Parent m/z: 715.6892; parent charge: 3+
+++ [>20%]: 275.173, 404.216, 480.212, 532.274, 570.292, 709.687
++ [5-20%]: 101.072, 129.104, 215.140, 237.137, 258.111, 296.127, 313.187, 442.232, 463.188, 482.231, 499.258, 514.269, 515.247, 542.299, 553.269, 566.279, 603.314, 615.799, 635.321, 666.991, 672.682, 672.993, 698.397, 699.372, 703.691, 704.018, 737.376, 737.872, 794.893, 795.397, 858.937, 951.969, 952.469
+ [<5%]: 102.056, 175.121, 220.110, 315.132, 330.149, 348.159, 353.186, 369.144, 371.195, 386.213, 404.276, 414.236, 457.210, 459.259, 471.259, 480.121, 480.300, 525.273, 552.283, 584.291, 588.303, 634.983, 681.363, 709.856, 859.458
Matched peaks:
| m/z | ion |
|---|---|
| 101.072 | imm(Q) |
| 102.056 | a1 |
| 129.104 | y1-18 |
| 215.140 | a2 |
| 709.687 | p-18^3+ |
| 737.376 | y12^2+ |
| 737.872 | y12^2+ M+1 |
| 794.893 | y13^2+ |
| 795.397 | y13^2+ M+1 |
| 858.937 | y14^2+ |
| 951.969 | y16^2+ |
| 952.469 | y16^2+ M+1 |
Sequence: ELGEKDERQAEADELREK
Probability: 0.60
Runners-up: -
Precursor neutral mass: 2144.046 Da

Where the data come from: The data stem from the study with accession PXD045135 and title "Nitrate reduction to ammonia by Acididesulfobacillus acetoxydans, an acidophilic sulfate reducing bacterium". Organism: Acididesulfobacillus acetoxydans. Sample conditions: strain: DSM 29876; material: cells; medium: anoxic basal medium with glycerol and yeast extract; time: mid-exponential phase; treatment: nitrate as electron acceptor (20 mM nitrate). Protein digestion was performed with trypsin. MS instrument: Orbitrap Exploris 480 | fragmentation: HCD.